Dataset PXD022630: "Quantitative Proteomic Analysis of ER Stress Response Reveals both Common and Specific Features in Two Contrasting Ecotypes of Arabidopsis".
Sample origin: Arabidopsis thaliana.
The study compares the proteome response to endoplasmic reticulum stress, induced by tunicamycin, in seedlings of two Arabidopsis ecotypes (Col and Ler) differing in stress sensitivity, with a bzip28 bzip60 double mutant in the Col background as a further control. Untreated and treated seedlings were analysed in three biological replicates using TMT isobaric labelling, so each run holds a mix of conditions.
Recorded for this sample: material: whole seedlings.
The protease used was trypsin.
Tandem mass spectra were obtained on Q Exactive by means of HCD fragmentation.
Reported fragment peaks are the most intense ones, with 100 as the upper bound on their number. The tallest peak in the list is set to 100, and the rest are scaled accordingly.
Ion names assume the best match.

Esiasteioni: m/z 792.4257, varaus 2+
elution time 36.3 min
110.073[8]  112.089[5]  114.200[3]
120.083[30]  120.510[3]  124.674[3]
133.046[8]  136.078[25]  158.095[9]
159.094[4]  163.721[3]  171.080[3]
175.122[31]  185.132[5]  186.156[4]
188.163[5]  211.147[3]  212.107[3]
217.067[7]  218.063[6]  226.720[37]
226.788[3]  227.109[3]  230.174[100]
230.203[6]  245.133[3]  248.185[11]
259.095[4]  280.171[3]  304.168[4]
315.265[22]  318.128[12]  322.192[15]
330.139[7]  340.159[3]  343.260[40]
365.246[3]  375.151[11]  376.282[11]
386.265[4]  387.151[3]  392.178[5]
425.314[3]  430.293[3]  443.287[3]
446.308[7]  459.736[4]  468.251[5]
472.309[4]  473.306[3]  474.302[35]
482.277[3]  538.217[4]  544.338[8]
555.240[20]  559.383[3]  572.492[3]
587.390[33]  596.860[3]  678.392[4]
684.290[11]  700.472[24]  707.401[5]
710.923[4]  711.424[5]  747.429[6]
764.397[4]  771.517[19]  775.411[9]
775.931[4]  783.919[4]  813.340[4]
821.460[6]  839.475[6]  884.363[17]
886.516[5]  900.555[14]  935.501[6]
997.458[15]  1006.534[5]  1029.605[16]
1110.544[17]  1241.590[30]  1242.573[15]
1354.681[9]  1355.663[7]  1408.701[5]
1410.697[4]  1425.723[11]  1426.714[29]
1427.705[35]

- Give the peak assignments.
  - y1, 175.122
- y3, 392.178
- y4, 555.240
- y5, 684.290
- y6, 813.340
- y7, 884.363
- y8, 997.458
- y9, 1110.544
- y10, 1241.590
- b1, 343.260
- b2, 474.302
- b3, 587.390
- b4, 700.472
- b5, 771.517
- b6, 900.555
- b7, 1029.605
- y1-NH3, 158.095
- y2-NH3, 318.128
- y3-NH3, 375.151
- y4-NH3, 538.217
- a1, 315.265
- a2, 446.308
- precursor-NH3^2, 783.919
- int(IA), 185.132
- int(GC[+57.0215]), 218.063
- int(ML), 245.133
- int(EE), 259.095
- int(AEE), 330.139
- imm R-NH3, 112.089
- imm C(cam), 133.046
- imm Y, 136.078
- whole tag, 230.174
- y10 13C, 1242.573

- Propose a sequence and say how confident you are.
  [+229.1629]-LMLIAEEYGC[+57.0215]R, almost certain

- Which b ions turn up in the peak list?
  b1, b2, b3, b4, b5, b6 and b7.

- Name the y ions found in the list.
  y1, y3, y4, y5, y6, y7, y8, y9 and y10.

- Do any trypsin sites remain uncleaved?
  Count: 0.

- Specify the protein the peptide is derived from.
  F-box protein (DUF295) (ATFDB2, Q9SXC7), residues 66 to 76 (not unique: other genes encoding it, 2).